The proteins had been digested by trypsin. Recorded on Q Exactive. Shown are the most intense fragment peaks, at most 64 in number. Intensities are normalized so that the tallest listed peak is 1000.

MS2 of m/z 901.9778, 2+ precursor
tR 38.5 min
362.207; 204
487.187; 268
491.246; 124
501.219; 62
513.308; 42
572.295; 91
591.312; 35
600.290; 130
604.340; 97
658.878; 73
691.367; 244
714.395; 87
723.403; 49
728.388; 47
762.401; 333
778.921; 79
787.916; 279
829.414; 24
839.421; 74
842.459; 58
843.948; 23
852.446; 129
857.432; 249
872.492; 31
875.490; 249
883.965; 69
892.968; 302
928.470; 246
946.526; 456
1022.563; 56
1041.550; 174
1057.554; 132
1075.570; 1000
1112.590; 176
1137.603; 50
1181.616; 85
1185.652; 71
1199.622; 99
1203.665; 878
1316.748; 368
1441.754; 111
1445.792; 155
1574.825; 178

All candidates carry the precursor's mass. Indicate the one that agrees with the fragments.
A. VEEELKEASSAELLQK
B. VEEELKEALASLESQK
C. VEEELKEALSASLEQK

B, i.e. VEEELKEALASLESQK. Matched b and y ion counts: 15 for A, 24 for B and 19 for C.

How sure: 0.99
Fragment ions: 1075.570 [y10+], 1203.665 [y11+], 946.526 [y9+], 1316.748 [y12+], 762.401 [y7+], 892.968 [precursor-H2O++], 787.916 [y14++], 875.490 [y8+], 857.432 [b7+], 928.470 [b8+], 691.367 [y6+], 362.207 [y3+], 1574.825 [y14+], 1112.590 [b10+], 1041.550 [b9+], 1445.792 [y13+], 1057.554 [y10-H2O+], 600.290 [b5+], 852.446 [y15++], 491.246 [y4+], 1441.754 [b13+], 1199.622 [b11+], 604.340 [y5+], 572.295 [a5+], 714.395 [y13-H2O++], 1181.616 [b11-H2O+], 778.921 [y14-H2O++], 839.421 [b7-H2O+], 658.878 [y12++], 1185.652 [y11-H2O+], 501.219 [int(EEEL)], 723.403 [y13++], 728.388 [b6+], 591.312 [b11-H2O++]